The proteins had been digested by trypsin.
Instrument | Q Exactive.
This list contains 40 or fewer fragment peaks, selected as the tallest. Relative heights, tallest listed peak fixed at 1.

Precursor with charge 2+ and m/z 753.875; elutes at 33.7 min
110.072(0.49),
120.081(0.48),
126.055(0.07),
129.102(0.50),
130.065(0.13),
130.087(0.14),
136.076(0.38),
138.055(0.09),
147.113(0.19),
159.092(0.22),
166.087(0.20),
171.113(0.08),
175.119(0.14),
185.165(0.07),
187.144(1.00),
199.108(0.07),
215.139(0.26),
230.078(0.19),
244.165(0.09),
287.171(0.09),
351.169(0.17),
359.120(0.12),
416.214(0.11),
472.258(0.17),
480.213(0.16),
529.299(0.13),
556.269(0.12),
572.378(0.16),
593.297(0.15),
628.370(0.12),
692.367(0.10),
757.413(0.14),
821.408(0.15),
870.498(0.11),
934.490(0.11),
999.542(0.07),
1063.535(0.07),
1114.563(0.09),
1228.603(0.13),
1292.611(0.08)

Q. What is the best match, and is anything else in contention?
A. TLNDELEVIEGM[Oxidation]K, probability 99%

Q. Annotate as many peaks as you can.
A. 129.102 = y1-H2O | 130.087 = y1-NH3 | 147.113 = y1 | 187.144 = a2 | 215.139 = b2 | 287.171 = y3-CH4SO | 351.169 = y3 | 359.120 = NDE internal | 416.214 = y4-CH4SO | 480.213 = y4 | 529.299 = y5-CH4SO | 593.297 = y5 | 628.370 = y6-CH4SO | 692.367 = y6 | 757.413 = y7-CH4SO | 821.408 = y7 | 870.498 = y8-CH4SO | 934.490 = y8 | 999.542 = y9-CH4SO | 1063.535 = y9 | 1114.563 = y10-CH4SO | 1228.603 = y11-CH4SO | 1292.611 = y11